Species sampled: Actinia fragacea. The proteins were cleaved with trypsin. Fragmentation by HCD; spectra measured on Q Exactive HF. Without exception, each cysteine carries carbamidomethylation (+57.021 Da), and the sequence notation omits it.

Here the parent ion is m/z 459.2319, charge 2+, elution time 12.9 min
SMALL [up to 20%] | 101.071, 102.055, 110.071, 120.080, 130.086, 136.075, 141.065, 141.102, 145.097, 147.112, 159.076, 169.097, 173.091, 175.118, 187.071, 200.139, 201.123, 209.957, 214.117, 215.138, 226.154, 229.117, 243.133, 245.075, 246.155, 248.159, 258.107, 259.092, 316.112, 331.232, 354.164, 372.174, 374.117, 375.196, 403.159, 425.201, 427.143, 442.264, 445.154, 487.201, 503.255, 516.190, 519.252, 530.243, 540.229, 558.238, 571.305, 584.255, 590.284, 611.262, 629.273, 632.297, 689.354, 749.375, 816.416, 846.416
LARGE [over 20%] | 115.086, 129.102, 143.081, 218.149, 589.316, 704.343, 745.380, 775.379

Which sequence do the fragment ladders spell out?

A neutral mass of 916.449 Da follows from the precursor at m/z 459.2319 with charge 2+.

y ions: C-terminus first, starting mass water plus a proton (19.018):
y1 147.112: +128.094 = K
y2 218.149: +71.037 = A
y3 331.232: +113.083 = L/I
y5 589.316: +258.084 = a mass that would fit E + E
y6 704.343: +115.027 = D
The last y ion falls 213.11 short of MH+, which corresponds to a gap that may be G + R, or N + V (this step gives no order)

Reading, N- to C-terminus: [213.11 Da]D[258.084 Da]LAK (unresolved stretches are given as masses). L stands for leucine or isoleucine, which have the same mass.

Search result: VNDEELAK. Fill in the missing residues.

VN weighs 213.111, for the gap of 213.11.
EE weighs 258.085, for the gap of 258.084.
Whole peptide: calculated 916.450 Da, measured 916.449.

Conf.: firm
Fragment ions:
m/z 102.055: immonium E
m/z 129.102: y1-H2O
m/z 130.086: y1-NH3
m/z 147.112: y1
m/z 200.139: y2-H2O
m/z 201.123: y2-NH3
m/z 214.117: b2
m/z 218.149: y2
m/z 331.232: y3
m/z 442.264: y4-H2O
m/z 571.305: y5-H2O
m/z 589.316: y5
m/z 704.343: y6